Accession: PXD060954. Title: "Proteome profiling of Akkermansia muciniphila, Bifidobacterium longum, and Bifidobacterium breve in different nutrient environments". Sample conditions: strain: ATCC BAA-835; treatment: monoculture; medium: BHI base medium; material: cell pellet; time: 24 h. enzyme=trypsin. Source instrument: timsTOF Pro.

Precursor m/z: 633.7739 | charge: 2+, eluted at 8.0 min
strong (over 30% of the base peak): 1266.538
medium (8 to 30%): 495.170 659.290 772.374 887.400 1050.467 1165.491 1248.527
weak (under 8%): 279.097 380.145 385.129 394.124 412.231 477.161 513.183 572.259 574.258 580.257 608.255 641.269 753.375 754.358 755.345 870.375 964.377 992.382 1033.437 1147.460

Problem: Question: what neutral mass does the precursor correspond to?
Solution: First m/z − 1.00728, then × 2: 1265.533 Da.

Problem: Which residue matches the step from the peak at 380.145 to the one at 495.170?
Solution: It works out to 115.025, which fits aspartate (D) (residue mass 115.027).

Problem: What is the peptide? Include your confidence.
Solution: {"TDYDLSC[Carbamidomethyl]HQK": 0.99}

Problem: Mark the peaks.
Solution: [(1266.538, "parent"), (1050.467, "y_8"), (659.290, "y_5"), (887.400, "y_7"), (772.374, "y_6"), (495.170, "b_4"), (1165.491, "y_9"), (572.259, "y_4"), (412.231, "y_3"), (580.257, "a_5"), (279.097, "internal-DY"), (992.382, "b_8"), (380.145, "b_3"), (755.345, "y_6-NH3"), (394.124, "internal-DYD"), (608.255, "b_5"), (477.161, "b_4-H2O"), (513.183, "internal-SC[Carbamidomethyl]HQ"), (1033.437, "y_8-NH3"), (870.375, "y_7-NH3"), (754.358, "y_6-H2O"), (385.129, "internal-SC[Carbamidomethyl]H"), (964.377, "a_8")]

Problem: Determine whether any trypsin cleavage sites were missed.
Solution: None present.

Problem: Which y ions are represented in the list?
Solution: y3, y4, y5, y6, y7, y8 and y9.

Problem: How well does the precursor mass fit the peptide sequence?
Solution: The expected m/z is 633.7746, making the error -1.1 ppm.

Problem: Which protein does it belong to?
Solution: glycine--tRNA ligase (Amuc_1774, B2UMN6), residues 349 to 358.